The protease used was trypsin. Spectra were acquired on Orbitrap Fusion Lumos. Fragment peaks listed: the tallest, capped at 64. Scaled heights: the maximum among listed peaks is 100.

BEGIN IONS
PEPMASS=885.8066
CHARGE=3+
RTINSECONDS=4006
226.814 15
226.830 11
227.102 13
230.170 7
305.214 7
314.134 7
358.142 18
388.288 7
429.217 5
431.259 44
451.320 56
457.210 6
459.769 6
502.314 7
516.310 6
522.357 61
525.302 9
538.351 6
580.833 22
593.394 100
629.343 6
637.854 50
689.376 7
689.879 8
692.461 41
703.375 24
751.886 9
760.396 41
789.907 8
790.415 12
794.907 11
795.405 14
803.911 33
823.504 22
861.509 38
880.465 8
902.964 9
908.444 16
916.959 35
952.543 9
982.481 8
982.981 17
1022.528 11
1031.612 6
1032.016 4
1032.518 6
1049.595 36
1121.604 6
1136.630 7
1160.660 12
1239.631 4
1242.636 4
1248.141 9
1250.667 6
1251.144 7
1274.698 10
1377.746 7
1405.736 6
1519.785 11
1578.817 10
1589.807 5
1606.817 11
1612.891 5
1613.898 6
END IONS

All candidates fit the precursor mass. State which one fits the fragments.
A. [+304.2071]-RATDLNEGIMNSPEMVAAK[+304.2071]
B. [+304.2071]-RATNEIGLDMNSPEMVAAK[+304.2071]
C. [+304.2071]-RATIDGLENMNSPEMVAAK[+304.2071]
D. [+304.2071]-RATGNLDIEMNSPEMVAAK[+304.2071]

Candidate C, [+304.2071]-RATIDGLENMNSPEMVAAK[+304.2071]. Matching b and y ions: 23 for A, 21 for B, 28 for C and 21 for D.

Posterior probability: 0.99
Marked peaks: 227.102 = int. PE | 305.214 = tag ion | 314.134 = int. SPE | 358.142 = int. PEM | 431.259 = b5²⁺ | 451.320 = y1 | 457.210 = int. PEMV | 459.769 = b6²⁺ | 516.310 = b7²⁺ | 522.357 = y2 | 525.302 = y7²⁺ | 580.833 = b8²⁺ | 593.394 = y3 | 629.343 = b9-NH3²⁺ | 637.854 = b9²⁺ | 692.461 = y4 | 703.375 = b10²⁺ | 751.886 = b11-NH3²⁺ | 760.396 = b11²⁺ | 794.907 = b12-H2O²⁺ | 795.405 = b12-NH3²⁺ | 803.911 = b12²⁺ | 823.504 = y5 | 861.509 = b5 | 908.444 = b14-NH3²⁺ | 916.959 = b14²⁺ | 952.543 = y6 | 982.481 = b15²⁺ | 982.981 = b15²⁺+i | 1031.612 = b7 | 1032.016 = b16²⁺ | 1032.518 = b16²⁺+i | 1049.595 = y7 | 1136.630 = y8 | 1160.660 = b8 | 1250.667 = y9 | 1274.698 = b9 | 1377.746 = a10 | 1405.736 = b10 | 1519.785 = b11 | 1578.817 = a12 | 1606.817 = b12